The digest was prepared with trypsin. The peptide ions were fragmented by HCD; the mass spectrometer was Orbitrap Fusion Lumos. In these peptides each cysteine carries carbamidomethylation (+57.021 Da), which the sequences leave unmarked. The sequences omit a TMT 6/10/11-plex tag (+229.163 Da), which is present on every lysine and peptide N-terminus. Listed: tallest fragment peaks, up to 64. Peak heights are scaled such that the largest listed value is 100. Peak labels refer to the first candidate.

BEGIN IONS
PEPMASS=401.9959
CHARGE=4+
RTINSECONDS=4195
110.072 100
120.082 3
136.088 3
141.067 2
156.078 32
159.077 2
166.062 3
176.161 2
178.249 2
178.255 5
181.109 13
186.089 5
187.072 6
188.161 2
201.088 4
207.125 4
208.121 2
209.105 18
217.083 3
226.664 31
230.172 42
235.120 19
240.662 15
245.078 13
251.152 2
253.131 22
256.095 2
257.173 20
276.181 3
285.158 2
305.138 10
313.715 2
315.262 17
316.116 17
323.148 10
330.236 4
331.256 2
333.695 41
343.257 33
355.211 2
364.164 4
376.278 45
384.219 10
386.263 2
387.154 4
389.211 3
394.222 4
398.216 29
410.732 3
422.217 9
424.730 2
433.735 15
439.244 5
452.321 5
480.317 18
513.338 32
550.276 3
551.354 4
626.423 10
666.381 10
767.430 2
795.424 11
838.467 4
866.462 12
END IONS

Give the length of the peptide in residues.
Residues: 10.

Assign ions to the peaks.
376.28 [y1]; 513.34 [y2]; 257.17 [y2^2]; 626.42 [y3]; 313.72 [y3^2]; 343.26 [b1]; 480.32 [b2]; 240.66 [b2^2]; 551.35 [b3]; 276.18 [b3^2]; 666.38 [b4]; 333.70 [b4^2]; 795.42 [b5]; 398.22 [b5^2]; 866.46 [b6]; 433.74 [b6^2]; 389.21 [b5-H2O^2]; 424.73 [b6-H2O^2]; 315.26 [a1]; 452.32 [a2]; 767.43 [a5]; 838.47 [a6]; 159.08 [int(AD-CO)]; 181.11 [int(HA-CO)]; 187.07 [int(AD)]; 201.09 [int(EA)]; 209.11 [int(HA)]; 217.08 [int(DE-CO)]; 245.08 [int(DE)]; 251.15 [int(IH)]; 316.12 [int(ADE)]; 387.15 [int(ADEA)]; 110.07 [immonium H]; 230.17 [cleaved tag]

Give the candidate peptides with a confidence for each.
#1 LHADEAIIHK 0.99

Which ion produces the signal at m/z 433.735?
m/z 433.735 = b6^2; the first 6 residues (LHADEA), charge 2+.